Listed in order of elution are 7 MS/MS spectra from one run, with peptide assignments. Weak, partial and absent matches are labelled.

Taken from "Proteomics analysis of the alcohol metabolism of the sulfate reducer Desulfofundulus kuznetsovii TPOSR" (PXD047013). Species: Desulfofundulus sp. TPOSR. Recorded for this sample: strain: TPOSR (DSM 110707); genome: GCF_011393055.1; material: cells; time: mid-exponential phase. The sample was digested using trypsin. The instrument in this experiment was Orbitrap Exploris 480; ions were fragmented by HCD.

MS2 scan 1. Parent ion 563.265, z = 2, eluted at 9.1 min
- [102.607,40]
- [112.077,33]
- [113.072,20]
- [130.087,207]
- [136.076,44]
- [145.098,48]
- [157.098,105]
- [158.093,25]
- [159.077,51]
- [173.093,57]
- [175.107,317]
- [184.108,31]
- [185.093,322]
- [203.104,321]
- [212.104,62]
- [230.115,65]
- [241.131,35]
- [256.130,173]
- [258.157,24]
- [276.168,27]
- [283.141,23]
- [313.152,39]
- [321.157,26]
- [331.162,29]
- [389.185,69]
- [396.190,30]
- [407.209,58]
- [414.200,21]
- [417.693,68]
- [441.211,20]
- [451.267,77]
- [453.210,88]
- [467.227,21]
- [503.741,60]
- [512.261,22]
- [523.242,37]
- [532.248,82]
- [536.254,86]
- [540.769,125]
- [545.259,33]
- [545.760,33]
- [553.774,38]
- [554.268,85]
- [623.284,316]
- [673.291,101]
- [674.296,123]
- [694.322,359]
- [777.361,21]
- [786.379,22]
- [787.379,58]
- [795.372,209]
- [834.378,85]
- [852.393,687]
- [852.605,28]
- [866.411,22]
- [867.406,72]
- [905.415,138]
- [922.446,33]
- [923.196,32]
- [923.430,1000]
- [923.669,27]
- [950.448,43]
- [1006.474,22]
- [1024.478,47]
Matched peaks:
145.098 int(TA-CO)
158.093 y1-NH3
159.077 int(GT)
173.093 int(TA)
175.107 a2
185.093 b2-H2O
203.104 b2
212.104 int(TAG-H2O)
230.115 int(TAG)
256.130 b3-H2O
258.157 y2-H2O
276.168 y2
313.152 b4-H2O
331.162 b4
389.185 y7-H2O 2+
407.209 y3
414.200 b5-H2O
417.693 y8-H2O 2+
453.210 y9-H2O 2+
503.741 y10-H2O 2+
536.254 y4
623.284 y5
694.322 y6
777.361 y7-H2O
795.372 y7
834.378 y8-H2O
852.393 y8
905.415 y9-H2O
923.430 y9
1006.474 y10-H2O
1024.478 y10
Candidates, best first:
  TTAGTASEMTR	0.99
Explained intensity: 74%; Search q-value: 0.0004; Peptide ends: one end was not made by the enzyme

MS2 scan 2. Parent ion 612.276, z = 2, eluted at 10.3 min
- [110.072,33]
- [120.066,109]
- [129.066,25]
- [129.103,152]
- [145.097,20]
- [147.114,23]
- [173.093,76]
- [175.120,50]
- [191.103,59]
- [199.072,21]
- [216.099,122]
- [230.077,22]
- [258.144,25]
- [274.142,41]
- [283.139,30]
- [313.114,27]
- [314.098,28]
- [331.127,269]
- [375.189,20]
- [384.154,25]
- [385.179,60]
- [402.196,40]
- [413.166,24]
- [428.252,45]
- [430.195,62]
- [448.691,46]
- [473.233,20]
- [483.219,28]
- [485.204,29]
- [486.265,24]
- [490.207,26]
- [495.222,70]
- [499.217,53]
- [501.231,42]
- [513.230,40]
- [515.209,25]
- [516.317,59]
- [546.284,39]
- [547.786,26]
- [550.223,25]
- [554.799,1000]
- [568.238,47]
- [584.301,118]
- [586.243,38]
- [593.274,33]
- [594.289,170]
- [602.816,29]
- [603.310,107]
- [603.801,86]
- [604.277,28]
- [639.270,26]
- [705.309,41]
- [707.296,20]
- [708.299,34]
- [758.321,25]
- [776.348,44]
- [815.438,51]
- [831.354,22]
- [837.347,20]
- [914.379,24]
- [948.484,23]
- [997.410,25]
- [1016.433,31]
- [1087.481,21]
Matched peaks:
120.066 y1
173.093 y2-H2O
191.103 y2
199.072 b2-NH3
216.099 b2
230.077 int(GDG)
274.142 y3-H2O
313.114 b3-H2O
314.098 b3-NH3
331.127 b3
375.189 y4-H2O
413.166 b4-NH3
430.195 b4
483.219 b5-H2O
501.231 b5
705.309 y8-H2O
776.348 y9-H2O
831.354 b9
Candidates, best first:
  TNDVAGDGTTTAT	0.99
Explained intensity: 26%; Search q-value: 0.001; Peptide ends: one end was not made by the enzyme

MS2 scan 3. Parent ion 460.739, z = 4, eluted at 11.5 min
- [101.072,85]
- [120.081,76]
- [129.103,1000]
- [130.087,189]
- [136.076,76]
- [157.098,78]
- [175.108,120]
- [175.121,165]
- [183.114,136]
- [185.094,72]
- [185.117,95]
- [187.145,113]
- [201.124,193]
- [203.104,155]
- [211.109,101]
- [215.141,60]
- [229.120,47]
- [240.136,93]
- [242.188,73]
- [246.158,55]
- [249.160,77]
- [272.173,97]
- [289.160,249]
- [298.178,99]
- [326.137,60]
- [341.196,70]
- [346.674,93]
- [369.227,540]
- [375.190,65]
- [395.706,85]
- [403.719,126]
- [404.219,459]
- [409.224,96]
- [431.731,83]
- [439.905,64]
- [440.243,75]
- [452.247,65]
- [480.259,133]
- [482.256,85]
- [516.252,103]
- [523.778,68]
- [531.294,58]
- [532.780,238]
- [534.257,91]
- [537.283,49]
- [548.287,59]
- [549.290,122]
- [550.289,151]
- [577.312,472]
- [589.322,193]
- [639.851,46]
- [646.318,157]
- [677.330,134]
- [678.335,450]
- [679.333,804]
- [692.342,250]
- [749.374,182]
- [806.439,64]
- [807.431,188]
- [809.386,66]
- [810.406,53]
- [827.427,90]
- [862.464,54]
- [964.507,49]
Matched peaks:
120.081 Imm-F
175.121 y1
183.114 b2-H2O
201.124 b2
289.160 y3
346.674 y8 2+
375.190 y9 2+
534.257 y13 2+
692.342 y8
749.374 y9
Candidates, best first:
  SISISVAGGGGGFGAAGGFGGR isolated at M+1	0.70

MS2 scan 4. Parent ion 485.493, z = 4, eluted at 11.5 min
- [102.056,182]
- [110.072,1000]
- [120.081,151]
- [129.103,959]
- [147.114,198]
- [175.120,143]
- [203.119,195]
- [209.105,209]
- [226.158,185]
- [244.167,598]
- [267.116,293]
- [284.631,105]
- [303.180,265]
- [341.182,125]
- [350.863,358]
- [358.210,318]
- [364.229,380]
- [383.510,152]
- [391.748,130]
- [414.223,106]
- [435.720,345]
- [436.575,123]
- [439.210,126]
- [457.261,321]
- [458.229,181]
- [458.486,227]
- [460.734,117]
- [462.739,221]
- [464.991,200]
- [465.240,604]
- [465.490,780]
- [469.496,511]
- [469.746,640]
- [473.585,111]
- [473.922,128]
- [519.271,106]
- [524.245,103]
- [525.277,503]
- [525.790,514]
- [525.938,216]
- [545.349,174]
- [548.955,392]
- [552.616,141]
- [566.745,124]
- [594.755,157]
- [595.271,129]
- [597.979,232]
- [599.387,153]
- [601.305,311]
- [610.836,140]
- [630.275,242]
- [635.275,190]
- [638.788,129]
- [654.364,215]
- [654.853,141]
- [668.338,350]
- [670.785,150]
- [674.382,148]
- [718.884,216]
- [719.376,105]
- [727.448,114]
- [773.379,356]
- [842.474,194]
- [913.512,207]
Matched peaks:
102.056 Imm-E
110.072 Imm-H
120.081 Imm-F
129.103 y1-H2O
147.114 y1
209.105 int(AH)
226.158 y2-H2O
244.167 y2
267.116 a2
341.182 y3-NH3
350.863 y10 3+
358.210 y3
364.229 y7 2+
436.575 y13 3+
439.210 b4-CH4SO
457.261 y9 2+
469.496 p-CH4SO 4+
469.746 p-CH4SO 4+ iso1
525.277 y15 3+
525.790 y10 2+
548.955 y16 3+
597.979 y17 3+
599.387 y5
610.836 y12 2+
635.275 b12 2+
654.364 y13 2+
670.785 b13 2+
718.884 y14 2+
727.448 y7
842.474 y8
913.512 y9
Candidates, best first:
  M(ox)FAHESGIHADGALKNPK	0.80
  MFAH(ox)ESGIHADGALKNPK	0.10

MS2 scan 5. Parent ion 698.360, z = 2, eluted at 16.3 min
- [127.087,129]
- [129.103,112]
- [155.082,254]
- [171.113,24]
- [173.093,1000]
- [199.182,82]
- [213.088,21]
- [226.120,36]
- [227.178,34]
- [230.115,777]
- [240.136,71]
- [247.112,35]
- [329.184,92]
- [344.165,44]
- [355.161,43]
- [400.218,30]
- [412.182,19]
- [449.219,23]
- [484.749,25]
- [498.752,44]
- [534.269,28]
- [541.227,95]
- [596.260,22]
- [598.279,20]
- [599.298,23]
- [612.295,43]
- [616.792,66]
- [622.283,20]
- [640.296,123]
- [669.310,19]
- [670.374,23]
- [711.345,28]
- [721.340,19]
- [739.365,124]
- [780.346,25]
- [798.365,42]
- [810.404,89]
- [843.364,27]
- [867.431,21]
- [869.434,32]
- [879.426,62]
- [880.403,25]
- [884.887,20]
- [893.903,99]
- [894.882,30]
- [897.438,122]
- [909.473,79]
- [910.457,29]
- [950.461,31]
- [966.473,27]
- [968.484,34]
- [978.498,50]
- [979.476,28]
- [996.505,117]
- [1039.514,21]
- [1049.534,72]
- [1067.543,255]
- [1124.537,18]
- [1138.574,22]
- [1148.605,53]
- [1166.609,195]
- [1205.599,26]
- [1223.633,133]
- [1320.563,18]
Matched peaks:
155.082 y2-H2O
171.113 int(VA)
173.093 y2
226.120 int(PQ)
230.115 y3
240.136 b2-H2O
329.184 y4
355.161 int(PQE)
400.218 y5
412.182 int(PQEG)
449.219 b8 2+
498.752 b9 2+
534.269 b10 2+
541.227 int(PQEGE)
612.295 b5
640.296 int(PQEGEV)
669.310 b6
780.346 b7-H2O
798.365 b7
869.434 a8
879.426 b8-H2O
880.403 b8-NH3
897.438 b8
978.498 b9-H2O
979.476 b9-NH3
996.505 b9
1049.534 b10-H2O
1067.543 b10
1138.574 y12
1148.605 b11-H2O
1166.609 b11
1205.599 b12-H2O
1223.633 b12
Candidates, best first:
  EKPQEGEVVAVGPG	0.90
Explained intensity: 74%; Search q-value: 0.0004; Peptide ends: one end was not made by the enzyme

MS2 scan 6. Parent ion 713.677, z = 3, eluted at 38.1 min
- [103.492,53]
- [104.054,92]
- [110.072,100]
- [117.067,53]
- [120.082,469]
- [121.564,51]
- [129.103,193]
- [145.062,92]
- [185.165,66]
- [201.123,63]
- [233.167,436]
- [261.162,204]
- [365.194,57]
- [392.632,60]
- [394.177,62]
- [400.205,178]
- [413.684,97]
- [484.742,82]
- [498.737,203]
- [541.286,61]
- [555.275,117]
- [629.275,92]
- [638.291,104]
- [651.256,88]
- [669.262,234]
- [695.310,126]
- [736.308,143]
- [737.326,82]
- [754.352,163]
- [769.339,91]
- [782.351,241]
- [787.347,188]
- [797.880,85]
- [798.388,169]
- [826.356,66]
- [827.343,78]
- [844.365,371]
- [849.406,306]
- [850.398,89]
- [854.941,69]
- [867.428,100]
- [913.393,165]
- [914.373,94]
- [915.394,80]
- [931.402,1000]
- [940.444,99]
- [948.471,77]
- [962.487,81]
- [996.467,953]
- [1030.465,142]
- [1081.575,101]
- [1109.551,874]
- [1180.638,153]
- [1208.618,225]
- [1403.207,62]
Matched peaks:
104.054 Imm-M
110.072 Imm-H
117.067 int(SG-CO)
120.082 Imm-F
145.062 int(SG)
233.167 a2
261.162 b2
365.194 int(NHL)
394.177 y7 2+
400.205 y3
413.684 y8-H2O 2+
498.737 b8 2+
555.275 b9 2+
629.275 y5
769.339 y7-H2O
787.347 y7
826.356 y8-H2O
827.343 y8-NH3
844.365 y8
849.406 b7-H2O
850.398 b7-NH3
867.428 b7
913.393 y9-H2O
914.373 y9-NH3
931.402 y9
996.467 b8
1030.465 y10
1109.551 b9
1208.618 b10
Candidates, best first:
  FLMDRGFELVSGGTDNHLM	0.99
Explained intensity: 72%; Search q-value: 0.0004; Peptide ends: one end was not made by the enzyme

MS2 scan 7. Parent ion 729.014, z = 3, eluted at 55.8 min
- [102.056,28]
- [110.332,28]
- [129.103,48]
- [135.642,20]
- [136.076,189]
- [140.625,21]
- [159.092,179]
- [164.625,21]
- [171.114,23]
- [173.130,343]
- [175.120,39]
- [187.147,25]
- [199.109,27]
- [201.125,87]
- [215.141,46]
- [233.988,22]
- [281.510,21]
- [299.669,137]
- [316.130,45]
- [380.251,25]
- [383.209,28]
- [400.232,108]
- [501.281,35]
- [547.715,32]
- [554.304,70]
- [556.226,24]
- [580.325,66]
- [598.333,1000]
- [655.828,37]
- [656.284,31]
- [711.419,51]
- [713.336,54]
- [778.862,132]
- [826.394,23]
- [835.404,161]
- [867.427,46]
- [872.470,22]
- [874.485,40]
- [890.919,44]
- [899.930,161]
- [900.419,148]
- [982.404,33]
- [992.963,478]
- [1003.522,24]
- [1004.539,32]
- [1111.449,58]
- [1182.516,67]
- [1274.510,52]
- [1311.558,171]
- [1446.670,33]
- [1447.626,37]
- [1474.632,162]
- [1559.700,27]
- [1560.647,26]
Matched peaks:
102.056 Imm-E
136.076 Imm-Y
159.092 Imm-W
171.114 int(AV)
173.130 a2
175.120 y1
199.109 int(PT)
201.125 b2
299.669 y5 2+
316.130 int(WE)
383.209 y3-NH3
400.232 y3
501.281 y4
580.325 y5-H2O
598.333 y5
655.828 y11 2+
711.419 y6
713.336 y12 2+
778.862 y13 2+
826.394 y14-H2O 2+
835.404 y14 2+
874.485 y7
890.919 y15-H2O 2+
899.930 y15 2+
992.963 y16 2+
1003.522 y8
1182.516 b10
1311.558 b11
1474.632 b12
Candidates, best first:
  SIWELMDAVDEYIPTPQR, carrying a sodium ion in place of a proton (+21.982 Da) at an undetermined site	0.90